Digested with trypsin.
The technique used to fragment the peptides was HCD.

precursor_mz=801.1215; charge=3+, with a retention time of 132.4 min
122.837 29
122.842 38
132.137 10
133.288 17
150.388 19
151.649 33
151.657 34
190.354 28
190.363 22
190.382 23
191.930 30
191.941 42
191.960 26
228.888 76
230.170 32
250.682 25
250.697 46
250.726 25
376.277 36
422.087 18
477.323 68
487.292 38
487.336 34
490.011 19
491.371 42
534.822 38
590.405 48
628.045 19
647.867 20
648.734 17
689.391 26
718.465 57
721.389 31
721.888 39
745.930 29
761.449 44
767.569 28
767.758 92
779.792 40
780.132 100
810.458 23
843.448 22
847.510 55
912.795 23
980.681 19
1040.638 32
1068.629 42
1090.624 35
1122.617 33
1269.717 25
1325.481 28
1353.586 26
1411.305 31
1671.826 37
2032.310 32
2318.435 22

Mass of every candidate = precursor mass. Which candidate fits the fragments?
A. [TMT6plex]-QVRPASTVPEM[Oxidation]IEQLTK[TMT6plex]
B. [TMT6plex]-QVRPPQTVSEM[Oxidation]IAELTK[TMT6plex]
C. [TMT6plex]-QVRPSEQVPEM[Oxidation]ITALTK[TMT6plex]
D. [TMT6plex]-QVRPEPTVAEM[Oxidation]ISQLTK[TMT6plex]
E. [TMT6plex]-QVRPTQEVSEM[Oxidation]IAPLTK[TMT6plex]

A
Looking at matched b and y ions, we get 9 for A, 3 for B, 3 for C, 4 for D and 3 for E.

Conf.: 0.99
Annotated peaks: 230.170 intact tag, 376.277 y1, 477.323 y2, 534.822 b8 2+, 590.405 y3, 647.867 b10 2+, 718.465 y4, 721.389 b11 2+, 721.888 b11 2+ M+1, 779.792 precursor-CH4SO 3+, 780.132 precursor-CH4SO 3+ M+1, 847.510 y5, 1040.638 a8, 1068.629 b8, 1269.717 y9-CH4SO